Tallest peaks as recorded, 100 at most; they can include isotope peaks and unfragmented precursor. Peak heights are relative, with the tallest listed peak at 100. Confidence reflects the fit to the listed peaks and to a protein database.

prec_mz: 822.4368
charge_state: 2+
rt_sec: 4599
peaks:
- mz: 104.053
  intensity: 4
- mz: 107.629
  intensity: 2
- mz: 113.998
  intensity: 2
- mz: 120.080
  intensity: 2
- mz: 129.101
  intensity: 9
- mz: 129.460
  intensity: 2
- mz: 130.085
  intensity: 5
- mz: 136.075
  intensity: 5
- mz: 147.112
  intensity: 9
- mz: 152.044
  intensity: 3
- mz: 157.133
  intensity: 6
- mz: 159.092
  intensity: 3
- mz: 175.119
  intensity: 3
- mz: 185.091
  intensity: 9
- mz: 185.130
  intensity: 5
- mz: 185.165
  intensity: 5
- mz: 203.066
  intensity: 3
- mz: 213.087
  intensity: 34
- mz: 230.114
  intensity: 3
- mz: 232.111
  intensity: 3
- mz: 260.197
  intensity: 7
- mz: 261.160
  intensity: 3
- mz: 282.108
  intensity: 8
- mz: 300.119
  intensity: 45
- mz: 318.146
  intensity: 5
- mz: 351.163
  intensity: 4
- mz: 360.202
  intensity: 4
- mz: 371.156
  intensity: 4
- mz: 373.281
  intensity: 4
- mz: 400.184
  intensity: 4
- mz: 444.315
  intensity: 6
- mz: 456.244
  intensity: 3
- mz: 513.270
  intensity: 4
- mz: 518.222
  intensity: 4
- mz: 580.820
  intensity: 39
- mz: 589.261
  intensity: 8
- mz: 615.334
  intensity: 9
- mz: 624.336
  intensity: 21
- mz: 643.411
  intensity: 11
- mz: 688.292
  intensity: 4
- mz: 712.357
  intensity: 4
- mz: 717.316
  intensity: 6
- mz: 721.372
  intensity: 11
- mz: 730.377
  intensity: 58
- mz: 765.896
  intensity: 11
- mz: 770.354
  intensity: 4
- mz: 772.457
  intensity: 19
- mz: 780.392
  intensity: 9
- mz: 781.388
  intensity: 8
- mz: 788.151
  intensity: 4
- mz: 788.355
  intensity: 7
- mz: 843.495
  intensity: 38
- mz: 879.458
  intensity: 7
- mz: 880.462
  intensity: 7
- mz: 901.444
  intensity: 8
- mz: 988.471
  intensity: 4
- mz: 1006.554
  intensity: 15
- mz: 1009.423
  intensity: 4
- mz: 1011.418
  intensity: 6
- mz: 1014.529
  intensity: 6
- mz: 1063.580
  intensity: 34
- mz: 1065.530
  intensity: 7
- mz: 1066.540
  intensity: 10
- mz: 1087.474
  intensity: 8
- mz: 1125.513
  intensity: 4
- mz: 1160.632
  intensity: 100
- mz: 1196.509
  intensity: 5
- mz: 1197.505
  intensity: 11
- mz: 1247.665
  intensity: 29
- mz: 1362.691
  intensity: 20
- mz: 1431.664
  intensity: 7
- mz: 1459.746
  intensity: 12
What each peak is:
129.101,y1-H2O
130.085,y1-NH3
136.075,immonium Y
147.112,y1
157.133,a2
185.091,internal-SP
185.130,b2
203.066,internal-DS
213.087,internal-PD
260.197,y2
282.108,internal-PDS-H2O
300.119,internal-PDS
318.146,internal-PGY
371.156,internal-APDS
373.281,y3
400.184,internal-AEAQ
444.315,y4
518.222,internal-PGYAE
580.820,y11++
589.261,internal-PGYAEA
615.334,y12-H2O++
624.336,y12++
643.411,y6
721.372,y14-H2O++
730.377,y14++
765.896,y15++
772.457,y7
843.495,y8
1006.554,y9
1063.580,y10
1160.632,y11
1247.665,y12
1362.691,y13
1459.746,y14
Putative peptide: LAPDSPGYAEAQALLK, probability 99%
Modifications: none
Error: +1.5 ppm
Intensity explained: 76%
Species: Toxoplasma gondii
Residues whose order the peaks leave open: A11-Q12

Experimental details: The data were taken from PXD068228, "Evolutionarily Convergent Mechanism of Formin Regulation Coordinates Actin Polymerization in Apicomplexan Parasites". Organism of origin: Toxoplasma gondii ME49. Sample conditions: strain: ME49; extract: in-gel tryptic digest. Protein digestion was performed with trypsin. The instrument was Orbitrap Eclipse.